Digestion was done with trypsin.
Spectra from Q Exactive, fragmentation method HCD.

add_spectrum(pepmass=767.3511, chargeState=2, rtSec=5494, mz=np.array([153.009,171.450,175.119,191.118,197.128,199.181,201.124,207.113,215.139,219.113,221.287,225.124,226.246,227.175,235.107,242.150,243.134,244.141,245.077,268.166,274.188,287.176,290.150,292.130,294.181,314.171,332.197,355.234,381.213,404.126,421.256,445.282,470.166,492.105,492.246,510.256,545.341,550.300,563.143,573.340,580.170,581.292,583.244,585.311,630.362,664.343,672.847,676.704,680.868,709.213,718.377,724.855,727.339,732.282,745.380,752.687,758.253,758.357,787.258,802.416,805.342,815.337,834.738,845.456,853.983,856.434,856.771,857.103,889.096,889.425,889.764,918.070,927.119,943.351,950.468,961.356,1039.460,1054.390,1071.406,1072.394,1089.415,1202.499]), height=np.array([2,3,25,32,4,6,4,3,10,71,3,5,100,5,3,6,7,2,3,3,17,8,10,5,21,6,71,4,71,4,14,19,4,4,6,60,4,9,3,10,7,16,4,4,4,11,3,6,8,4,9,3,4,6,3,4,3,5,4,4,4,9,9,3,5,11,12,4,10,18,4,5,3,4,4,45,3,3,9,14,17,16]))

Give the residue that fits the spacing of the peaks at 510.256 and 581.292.
Gap of 71.036 observed, consistent with residue mass 71.037 for alanine (A).

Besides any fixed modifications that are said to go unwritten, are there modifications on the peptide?
Yes, trioxidation on C9.

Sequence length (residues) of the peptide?
It has 14 residues.

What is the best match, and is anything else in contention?
AFLLQGGDC(triox)AESFK, 90%

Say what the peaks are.
y2: 294.181
y3: 381.213
y4: 510.256
y5: 581.292
y6: 732.282
y9: 961.356
y10: 1089.415
y11: 1202.499
b2: 219.113
b3: 332.197
b4: 445.282
b5: 573.340
b6: 630.362
b8: 802.416
y4-H2O: 492.246
y9-H2O: 943.351
y10-H2O: 1071.406
y10-NH3: 1072.394
a2: 191.118
a5: 545.341
internal LL-CO: 199.181
internal SF-CO: 207.113
internal LL: 227.175
internal SF: 235.107
internal LQ: 242.150
internal LLQ: 355.234

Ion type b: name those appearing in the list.
b2, b3, b4, b5, b6 and b8.